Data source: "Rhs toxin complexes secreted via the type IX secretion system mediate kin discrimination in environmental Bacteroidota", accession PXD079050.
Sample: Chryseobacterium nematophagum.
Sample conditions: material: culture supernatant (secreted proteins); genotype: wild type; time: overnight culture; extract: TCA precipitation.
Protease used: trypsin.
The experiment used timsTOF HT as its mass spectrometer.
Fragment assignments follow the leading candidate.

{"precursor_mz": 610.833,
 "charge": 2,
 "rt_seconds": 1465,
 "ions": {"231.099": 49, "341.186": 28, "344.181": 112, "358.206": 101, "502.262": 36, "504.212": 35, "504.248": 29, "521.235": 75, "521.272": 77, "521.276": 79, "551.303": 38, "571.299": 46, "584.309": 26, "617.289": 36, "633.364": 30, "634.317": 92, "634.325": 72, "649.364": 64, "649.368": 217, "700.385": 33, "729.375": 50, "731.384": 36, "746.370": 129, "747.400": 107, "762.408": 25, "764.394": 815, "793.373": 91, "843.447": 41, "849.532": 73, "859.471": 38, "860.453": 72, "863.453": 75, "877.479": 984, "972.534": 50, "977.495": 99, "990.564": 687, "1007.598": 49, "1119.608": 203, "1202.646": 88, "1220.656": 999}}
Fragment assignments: 358.206 y3 +NPK; 521.272 y4 +Y; 649.368 y5 +K; 764.394 y6 +D; 877.479 y7 +I; 990.564 y8 +I; 1119.608 y9 +E; 231.099 b2 +TE; 344.181 b3 +I; 700.385 b6 +IDK; 863.453 b7 +Y; 977.495 b8 +N; 341.186 y3-NH3; 504.248 y4-NH3; 859.471 y7-H2O; 860.453 y7-NH3; 551.303 y9-H2O 2+; 1220.656 prec; 521.235 DKYN internal
Call: TEIIDKYNPK (firm)
Calculated monoisotopic mass: 1219.6449 Da | Share of listed intensity explained: 79% | Backbone bonds with an ion: 8 of 9 | Neutral mass: 1219.651 Da | Order not shown by the fragments: P9-K10